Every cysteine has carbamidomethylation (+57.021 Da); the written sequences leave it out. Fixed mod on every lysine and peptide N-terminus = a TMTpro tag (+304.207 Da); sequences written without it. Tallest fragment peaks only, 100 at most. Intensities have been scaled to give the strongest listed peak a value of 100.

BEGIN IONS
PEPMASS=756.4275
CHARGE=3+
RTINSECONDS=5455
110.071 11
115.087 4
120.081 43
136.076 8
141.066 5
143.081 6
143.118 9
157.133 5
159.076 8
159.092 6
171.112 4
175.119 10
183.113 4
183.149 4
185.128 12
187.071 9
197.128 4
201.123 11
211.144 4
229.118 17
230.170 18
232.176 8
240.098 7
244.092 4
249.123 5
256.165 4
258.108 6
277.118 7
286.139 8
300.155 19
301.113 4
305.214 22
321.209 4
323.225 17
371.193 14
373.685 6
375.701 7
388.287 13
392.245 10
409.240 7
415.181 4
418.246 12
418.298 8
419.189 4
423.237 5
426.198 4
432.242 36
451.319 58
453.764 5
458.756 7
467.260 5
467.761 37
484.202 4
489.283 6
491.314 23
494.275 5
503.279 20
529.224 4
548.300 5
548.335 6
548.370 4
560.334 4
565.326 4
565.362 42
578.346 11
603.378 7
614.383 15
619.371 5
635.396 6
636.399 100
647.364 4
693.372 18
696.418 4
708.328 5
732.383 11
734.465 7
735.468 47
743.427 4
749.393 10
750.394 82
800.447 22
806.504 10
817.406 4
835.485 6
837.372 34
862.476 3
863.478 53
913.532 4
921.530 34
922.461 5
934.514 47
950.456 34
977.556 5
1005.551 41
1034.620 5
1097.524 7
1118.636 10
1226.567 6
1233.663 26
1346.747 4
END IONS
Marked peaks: {"y3": 636.399, "b5": 750.394, "y1": 451.319, "b6": 863.478, "b7": 934.514, "y4": 735.468, "y2": 565.362, "b8": 1005.551, "y6": 921.530, "b10": 1233.663, "b2": 491.314, "intact tag": 305.214, "internal ALD": 300.155, "b4": 693.372, "internal LD": 229.118, "internal AALD": 371.193, "internal IA": 185.128, "b3": 578.346, "internal LD-CO": 201.123, "b5-H2O": 732.383, "b1": 392.245, "y5": 806.504, "b9": 1118.636, "internal GI-CO": 143.118, "internal N[Deamidated]A": 187.071, "internal DGI": 286.139, "internal N[Deamidated]A-CO": 159.076, "internal AA": 143.081, "a6": 835.485, "y2-NH3": 548.335, "y3-NH3": 619.371, "internal IA-CO": 157.133, "a8": 977.556, "y7": 1034.620, "internal GI": 171.112, "internal IAA": 256.165, "internal AA-CO": 115.087, "b3-H2O": 560.334, "internal DLN[Deamidated]A": 415.181, "b11": 1346.747}
Ranking: {"SVSDGIAALDLN[Deamidated]AVANK": "99%"}
Modifications: deamidation on N12 | Monoisotopic mass: 2266.2666 Da | Precursor mass error: -2.6 ppm | Bonds covered: 16 of 16 | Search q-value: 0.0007 | Protein: Apolipoprotein B-100 (APOB, P04114) | Residues: 3830-3846 | Organism: Homo sapiens | Order not fixed by the main ion series: none

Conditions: The sample was prepared from Homo sapiens. Protease used: trypsin. Spectra were recorded on Orbitrap Exploris 480 using HCD fragmentation.